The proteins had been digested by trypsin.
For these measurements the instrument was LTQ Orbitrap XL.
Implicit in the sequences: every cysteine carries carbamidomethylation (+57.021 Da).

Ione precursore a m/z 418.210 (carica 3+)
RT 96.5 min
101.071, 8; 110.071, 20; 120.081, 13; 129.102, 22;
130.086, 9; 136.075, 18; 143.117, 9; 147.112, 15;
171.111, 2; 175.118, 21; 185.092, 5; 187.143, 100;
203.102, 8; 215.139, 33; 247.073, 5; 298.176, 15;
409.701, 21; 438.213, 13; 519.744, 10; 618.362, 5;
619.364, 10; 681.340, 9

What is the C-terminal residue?
Lysine (K)

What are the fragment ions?
147.11: y(1)
681.34: y(6)
409.70: y(7)++
438.21: y(8)++
519.74: y(9)++
215.14: b(2)
129.10: y(1)-H2O
130.09: y(1)-NH3
187.14: a(2)
101.07: imm. Q
110.07: imm. H
120.08: imm. F
136.08: imm. Y

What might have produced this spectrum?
{"TLYGHMQGFAK": "confident"}

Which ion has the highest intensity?
Peak at m/z 187.143, assigned a(2): the first 2 residues (TL), charge 1+, minus CO.

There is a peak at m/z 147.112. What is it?
m/z 147.112 is assigned as y(1), that is, the last residue (K), charge 1+.